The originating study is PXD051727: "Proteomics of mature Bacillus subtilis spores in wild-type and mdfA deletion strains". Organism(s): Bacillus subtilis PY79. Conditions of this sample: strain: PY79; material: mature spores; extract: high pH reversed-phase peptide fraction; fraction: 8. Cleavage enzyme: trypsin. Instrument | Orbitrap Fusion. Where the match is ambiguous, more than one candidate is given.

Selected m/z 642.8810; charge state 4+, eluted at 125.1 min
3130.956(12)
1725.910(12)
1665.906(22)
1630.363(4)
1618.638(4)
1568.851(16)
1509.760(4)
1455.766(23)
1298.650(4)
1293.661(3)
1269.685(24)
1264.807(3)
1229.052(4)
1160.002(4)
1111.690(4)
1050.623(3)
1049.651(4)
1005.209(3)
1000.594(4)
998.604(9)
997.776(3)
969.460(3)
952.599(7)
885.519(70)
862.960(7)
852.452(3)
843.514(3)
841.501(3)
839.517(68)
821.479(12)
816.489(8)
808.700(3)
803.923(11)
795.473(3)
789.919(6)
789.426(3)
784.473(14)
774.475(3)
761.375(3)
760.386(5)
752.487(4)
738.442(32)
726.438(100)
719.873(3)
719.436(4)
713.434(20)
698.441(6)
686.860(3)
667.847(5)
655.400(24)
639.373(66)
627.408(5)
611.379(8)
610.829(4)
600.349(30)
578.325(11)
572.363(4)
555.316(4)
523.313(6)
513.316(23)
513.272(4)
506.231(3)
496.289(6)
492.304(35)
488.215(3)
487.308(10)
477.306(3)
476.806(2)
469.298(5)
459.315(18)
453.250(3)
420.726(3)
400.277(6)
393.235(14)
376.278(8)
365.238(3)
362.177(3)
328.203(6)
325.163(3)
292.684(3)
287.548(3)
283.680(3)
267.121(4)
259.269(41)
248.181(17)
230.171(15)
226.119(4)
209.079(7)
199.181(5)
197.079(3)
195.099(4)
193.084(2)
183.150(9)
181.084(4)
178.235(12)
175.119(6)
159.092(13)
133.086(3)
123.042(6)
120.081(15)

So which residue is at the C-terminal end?
That is arginine (R).

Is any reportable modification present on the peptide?
Yes. On the peptide: a TMT 6/10/11-plex tag on the N-terminus and oxidation on M13.

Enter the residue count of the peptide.
23 residues.

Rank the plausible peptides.
1. [+229.1629]-GISPAALIIGSTM[+15.9949]LITALSPQIR	99%

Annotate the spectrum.
  726.438 b6
  885.519 y8
  839.517 b7
  600.349 y5
  655.400 b5
  513.316 y4
  713.434 y6
  459.315 a3
  230.171 cleaved tag
  784.473 y7
  487.308 b3
  998.604 y9
  952.599 b8
  698.441 a6
  175.119 y1
  400.277 b2
  496.289 y4-NH3
  627.408 a5
  469.298 b3-H2O
  1111.690 y10
  362.177 internal TM[+15.9949]L

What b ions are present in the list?
b2, b3, b5, b6, b7 and b8.

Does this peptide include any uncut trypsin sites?
Count: 0.